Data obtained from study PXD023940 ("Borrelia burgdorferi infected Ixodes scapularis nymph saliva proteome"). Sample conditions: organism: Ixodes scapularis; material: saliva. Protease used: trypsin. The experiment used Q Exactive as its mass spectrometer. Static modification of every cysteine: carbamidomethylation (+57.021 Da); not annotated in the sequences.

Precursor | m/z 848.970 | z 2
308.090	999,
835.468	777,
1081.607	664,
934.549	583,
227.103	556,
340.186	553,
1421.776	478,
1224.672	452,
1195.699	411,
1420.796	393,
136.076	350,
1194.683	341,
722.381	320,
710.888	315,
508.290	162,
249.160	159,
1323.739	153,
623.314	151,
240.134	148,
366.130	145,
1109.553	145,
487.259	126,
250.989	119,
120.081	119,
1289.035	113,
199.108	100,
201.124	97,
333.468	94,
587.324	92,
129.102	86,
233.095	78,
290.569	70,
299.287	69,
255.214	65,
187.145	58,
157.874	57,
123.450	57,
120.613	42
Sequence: IYPELFVIVDSVFR (very strong)
Mods: none
Bond coverage: 9 of 13
Organism: Ixodes scapularis
Observed mass: 1695.925 Da
Residues whose order the peaks leave open: I1-Y2, S11-R14
Peak labels:
y7: 835.468
y9: 1081.607
y8: 934.549
int PE: 227.103
int PEL: 340.186
y12: 1420.796
imm Y: 136.076
y10: 1194.683
y6: 722.381
y12++: 710.888
y4: 508.290
a2: 249.160
y11: 1323.739
y5: 623.314
int PELF: 487.259
imm F: 120.081
int PE-CO: 199.108